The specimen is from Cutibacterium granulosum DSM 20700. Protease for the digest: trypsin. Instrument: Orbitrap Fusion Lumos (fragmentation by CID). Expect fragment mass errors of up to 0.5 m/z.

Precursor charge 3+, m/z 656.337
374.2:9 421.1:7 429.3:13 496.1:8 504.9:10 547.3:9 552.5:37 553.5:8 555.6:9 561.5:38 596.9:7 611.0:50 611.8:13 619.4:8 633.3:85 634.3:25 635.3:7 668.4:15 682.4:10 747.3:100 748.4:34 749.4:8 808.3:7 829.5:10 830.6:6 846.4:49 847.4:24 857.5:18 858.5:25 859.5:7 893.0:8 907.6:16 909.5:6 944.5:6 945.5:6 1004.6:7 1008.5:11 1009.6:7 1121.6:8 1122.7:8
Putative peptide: TVLHDELVTLVNPDMDR
Assignment confidence: 0.90
PTMs: none
Elemental formula: C84H139N23O29S
Monoisotopic mass: 1965.9830 Da
Intensity explained: 67%
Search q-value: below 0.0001
Protein's organism: Cutibacterium granulosum
Neutral mass: 1965.989 Da
Order not shown by the fragments: T1-L7, P13-D14, M15-R17
Labelled peaks: 421.1 (y3 +MDR) | 633.3 (y5 +PD) | 747.3 (y6 +N) | 374.2 (y6^2) | 846.4 (y7 +V) | 808.3 (b7) | 907.6 (b8 +V) | 1008.5 (b9 +T) | 504.9 (b9^2) | 1121.6 (b10 +L) | 561.5 (b10^2) | 611.0 (b11^2 +V) | 829.5 (y7-NH3) | 634.3 (y5+i) | 748.4 (y6+i) | 847.4 (y7+i) | 1009.6 (b9+i)